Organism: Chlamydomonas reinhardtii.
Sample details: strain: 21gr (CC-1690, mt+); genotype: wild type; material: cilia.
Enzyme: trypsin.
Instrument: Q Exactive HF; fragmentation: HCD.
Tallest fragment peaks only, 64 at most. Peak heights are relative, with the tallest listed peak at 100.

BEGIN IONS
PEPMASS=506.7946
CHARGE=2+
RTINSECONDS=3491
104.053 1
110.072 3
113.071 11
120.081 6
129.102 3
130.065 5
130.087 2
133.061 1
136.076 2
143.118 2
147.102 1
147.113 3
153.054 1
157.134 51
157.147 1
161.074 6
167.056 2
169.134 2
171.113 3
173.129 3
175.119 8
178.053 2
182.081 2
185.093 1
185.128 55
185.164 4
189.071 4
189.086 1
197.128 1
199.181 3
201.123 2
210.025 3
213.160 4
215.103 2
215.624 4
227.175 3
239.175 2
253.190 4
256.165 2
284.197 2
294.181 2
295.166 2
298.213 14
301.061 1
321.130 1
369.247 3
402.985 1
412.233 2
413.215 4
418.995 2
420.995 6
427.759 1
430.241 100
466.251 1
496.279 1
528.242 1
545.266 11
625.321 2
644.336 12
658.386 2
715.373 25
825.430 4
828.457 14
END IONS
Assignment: ALLAVDPSAR
P(correct): 99%
Could also be: nothing close
PTMs: none
Precursor error: +3.3 ppm
Cleavages seen: 6 of 9
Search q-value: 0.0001
Peak identities: y4 430.241, b2 185.128, a2 157.134, y7 715.373, b3 298.213, y8 828.457, y6 644.336, y5 545.266, y1 175.119, y4-NH3 413.215, internal LL-CO 199.181, b4 369.247, internal AV 171.113, internal LL 227.175, y4-H2O 412.233, internal AV-CO 143.118, internal LAV 284.197, internal VD 215.103, internal PS 185.093, y5-NH3 528.242